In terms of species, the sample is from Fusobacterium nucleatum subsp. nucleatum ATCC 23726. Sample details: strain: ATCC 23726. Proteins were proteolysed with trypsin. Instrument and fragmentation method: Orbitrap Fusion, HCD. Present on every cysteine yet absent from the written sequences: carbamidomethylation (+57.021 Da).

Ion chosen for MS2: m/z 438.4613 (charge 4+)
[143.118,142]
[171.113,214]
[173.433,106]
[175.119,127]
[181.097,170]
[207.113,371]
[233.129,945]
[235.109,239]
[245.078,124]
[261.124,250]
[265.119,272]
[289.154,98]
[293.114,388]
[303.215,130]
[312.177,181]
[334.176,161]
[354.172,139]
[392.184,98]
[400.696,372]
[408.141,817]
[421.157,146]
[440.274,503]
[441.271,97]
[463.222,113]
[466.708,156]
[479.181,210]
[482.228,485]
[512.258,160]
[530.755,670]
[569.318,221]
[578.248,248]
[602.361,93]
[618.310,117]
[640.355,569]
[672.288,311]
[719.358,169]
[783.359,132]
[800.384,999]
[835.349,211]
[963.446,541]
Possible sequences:
1. VAYEDIPYCAEHRK, probability 99%
Modifications: only the fixed ones
Chemical formula: C77H115N21O24S
Calculated monoisotopic mass: 1749.8145 Da
Intensity explained: 83%
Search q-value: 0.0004
Source protein: ABC transporter, solute-binding protein (HMPREF0397_0709, D5RBX4)
Precursor neutral mass: 1749.816 Da
Peak labels: a2 (143.118), b2 (171.113), AY-CO internal (207.113), PY-CO internal (233.129), AY internal (235.109), ED internal (245.078), PY internal (261.124), YE-CO internal (265.119), YE internal (293.114), y2 (303.215), b3 (334.176), y8+++ (354.172), y6-NH3++ (392.184), y6++ (400.696), YED internal (408.141), PYC internal (421.157), y3 (440.274), b4 (463.222), AYED internal (479.181), y7++ (482.228), y8++ (530.755), y4 (569.318), b5 (578.248), y5 (640.355), y6-NH3 (783.359), y6 (800.384), y7 (963.446)